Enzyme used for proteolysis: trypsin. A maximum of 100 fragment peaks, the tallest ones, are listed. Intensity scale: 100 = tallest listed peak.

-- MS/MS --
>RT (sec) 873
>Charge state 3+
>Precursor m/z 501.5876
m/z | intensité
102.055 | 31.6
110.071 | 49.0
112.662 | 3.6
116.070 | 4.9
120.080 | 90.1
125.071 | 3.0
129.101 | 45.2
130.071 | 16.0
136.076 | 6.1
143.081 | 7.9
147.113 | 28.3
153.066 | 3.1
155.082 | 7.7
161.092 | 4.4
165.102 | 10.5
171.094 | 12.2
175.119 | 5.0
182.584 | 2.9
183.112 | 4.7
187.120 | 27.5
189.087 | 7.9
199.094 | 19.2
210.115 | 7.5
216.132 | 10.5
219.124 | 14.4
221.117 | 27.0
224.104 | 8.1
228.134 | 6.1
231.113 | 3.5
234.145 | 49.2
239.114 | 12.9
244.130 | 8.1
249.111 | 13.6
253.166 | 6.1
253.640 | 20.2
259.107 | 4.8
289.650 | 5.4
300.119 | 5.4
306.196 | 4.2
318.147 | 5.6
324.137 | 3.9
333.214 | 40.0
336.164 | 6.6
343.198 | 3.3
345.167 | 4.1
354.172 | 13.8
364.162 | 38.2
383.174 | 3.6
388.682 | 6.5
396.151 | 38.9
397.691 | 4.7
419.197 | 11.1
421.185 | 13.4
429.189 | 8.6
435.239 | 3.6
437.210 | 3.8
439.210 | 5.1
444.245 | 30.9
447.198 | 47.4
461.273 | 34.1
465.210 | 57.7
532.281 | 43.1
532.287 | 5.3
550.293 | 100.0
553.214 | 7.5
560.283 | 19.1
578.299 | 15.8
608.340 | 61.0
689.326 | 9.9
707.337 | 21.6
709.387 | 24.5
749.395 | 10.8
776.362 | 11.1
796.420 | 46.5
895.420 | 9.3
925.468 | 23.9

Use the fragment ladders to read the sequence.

With m/z 501.5876 and charge 3+, the precursor has a neutral mass of 1501.741 Da.

The y series is read from the C-terminus and starts from water plus a proton (19.018):
y1 147.113: +128.095 = K
y2 234.145: +87.032 = S
y3 333.214: +99.069 = V
y4 461.273: +128.059 = Q
y5 608.340: +147.067 = F
y6 709.387: +101.047 = T
y7 796.420: +87.033 = S
y8 925.468: +129.048 = E
Subtracting the last y ion from MH+: 577.28 = an unread stretch

b ladder as read from the N-terminus, with a proton (1.007) as the base:
b? 364.162: +363.155 = an unread stretch
b? 465.210: +101.048 = T
b? 578.299: +113.089 = L/I
b? 707.337: +129.038 = E
b? 895.420: +188.083 = a gap that could be S + T

Result: [gap 363.155]TLESTFQVSK, incomplete where a mass is shown. Read L as L or I.

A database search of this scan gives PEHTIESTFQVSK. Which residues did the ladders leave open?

- PEH: calculated 363.154, observed 363.155
The peptide's calculated mass is 1501.741 Da.

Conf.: 99%
What each peak is: 102.06 E immonium; 110.07 H immonium; 120.08 F immonium; 129.10 y1-H2O; 147.11 y1; 161.09 int ST-CO; 182.58 b3++; 189.09 int ST; 216.13 y2-H2O; 224.10 b4-H2O++; 228.13 int QV; 234.15 y2; 239.11 int HT; 289.65 b5++; 333.21 y3; 336.16 a3; 345.17 b6-H2O++; 354.17 b6++; 364.16 b3; 388.68 b7-H2O++; 397.69 b7++; 439.21 b8-H2O++; 444.25 y4-NH3; 447.20 b4-H2O; 461.27 y4; 465.21 b4; 560.28 b5-H2O; 578.30 b5; 608.34 y5; 689.33 b6-H2O; 707.34 b6; 709.39 y6; 776.36 b7-H2O; 796.42 y7; 895.42 b8; 925.47 y8